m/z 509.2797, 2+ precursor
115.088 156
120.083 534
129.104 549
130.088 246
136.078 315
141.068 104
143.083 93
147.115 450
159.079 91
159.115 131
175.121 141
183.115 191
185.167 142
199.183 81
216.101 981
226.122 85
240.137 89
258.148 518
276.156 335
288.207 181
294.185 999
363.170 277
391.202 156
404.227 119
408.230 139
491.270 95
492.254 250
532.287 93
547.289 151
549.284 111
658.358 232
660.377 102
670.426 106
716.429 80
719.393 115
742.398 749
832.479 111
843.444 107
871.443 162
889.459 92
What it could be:
1. [Gln->pyro-Glu]-QVFIRDEK, probability 99%
PTMs: cyclisation to pyroglutamate on the N-terminus | Precursor error: +15.5 ppm | Intensity explained: 44% | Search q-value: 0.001 | Order not fixed by the main ion series: Q1-V2, R5-D6
Fragment matches: b6 at 742.40 | y1-H2O at 129.10 | Imm-F at 120.08 | y2-H2O at 258.15 | y1 at 147.12 | y2 at 276.16 | y1-NH3 at 130.09 | a2 at 183.12 | b7 at 871.44 | y4 at 547.29 | y6++ at 404.23 | a7 at 843.44 | y5 at 660.38

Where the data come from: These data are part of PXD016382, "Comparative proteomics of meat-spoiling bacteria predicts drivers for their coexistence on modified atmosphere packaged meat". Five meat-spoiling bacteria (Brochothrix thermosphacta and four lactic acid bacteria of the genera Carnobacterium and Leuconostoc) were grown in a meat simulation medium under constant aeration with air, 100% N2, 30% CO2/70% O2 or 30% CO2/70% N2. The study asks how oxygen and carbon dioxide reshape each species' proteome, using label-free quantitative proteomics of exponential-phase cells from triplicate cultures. The sample: material: bacterial cells; medium: meat simulation medium; time: exponential growth phase. Protein cleavage by trypsin. For these measurements the instrument was Q Exactive HF-X and fragmentation was done by HCD.